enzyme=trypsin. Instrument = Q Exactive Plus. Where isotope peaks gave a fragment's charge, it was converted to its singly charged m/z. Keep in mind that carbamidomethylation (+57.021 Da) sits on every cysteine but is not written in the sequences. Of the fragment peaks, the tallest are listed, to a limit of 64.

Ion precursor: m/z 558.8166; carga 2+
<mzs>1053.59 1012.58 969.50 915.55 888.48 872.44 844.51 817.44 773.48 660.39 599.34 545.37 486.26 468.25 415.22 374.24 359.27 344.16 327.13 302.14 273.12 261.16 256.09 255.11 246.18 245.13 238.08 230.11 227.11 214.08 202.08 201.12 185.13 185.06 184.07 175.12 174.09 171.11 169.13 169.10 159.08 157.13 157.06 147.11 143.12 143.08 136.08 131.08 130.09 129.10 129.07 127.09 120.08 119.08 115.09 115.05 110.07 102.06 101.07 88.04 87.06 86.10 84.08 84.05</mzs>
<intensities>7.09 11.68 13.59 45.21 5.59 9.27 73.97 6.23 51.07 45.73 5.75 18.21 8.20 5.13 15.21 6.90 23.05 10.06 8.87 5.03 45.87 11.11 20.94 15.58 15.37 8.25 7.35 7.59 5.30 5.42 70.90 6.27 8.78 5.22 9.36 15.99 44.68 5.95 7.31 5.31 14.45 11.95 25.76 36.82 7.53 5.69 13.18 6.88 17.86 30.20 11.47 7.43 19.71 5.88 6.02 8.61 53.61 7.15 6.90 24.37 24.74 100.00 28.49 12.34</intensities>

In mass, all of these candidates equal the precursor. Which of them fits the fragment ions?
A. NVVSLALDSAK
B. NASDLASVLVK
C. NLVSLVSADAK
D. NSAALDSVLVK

D, i.e. NSAALDSVLVK. Ion types: b and y; matched: 1 for A, 6 for B, 1 for C and 11 for D.

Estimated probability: 99%
Interpreted peaks:
  84.08 immonium K-NH3
  86.10 immonium L/I
  87.06 a1
  88.04 immonium D
  115.09 AA-CO internal
  129.10 y1-H2O
  130.09 y1-NH3
  131.08 SA-CO internal
  143.08 AA internal
  147.11 y1
  157.13 AL-CO internal
  159.08 SA internal
  174.09 a2
  184.07 b2-H2O
  185.06 b2-NH3
  185.13 AL internal
  202.08 b2
  230.11 SAA internal
  245.13 a3
  246.18 y2
  255.11 b3-H2O
  256.09 b3-NH3
  273.12 b3
  302.14 DSV internal
  327.13 b4-NH3
  344.16 b4
  359.27 y3
  415.22 LDSV internal
  545.37 y5
  660.39 y6
  773.48 y7
  844.51 y8
  915.55 y9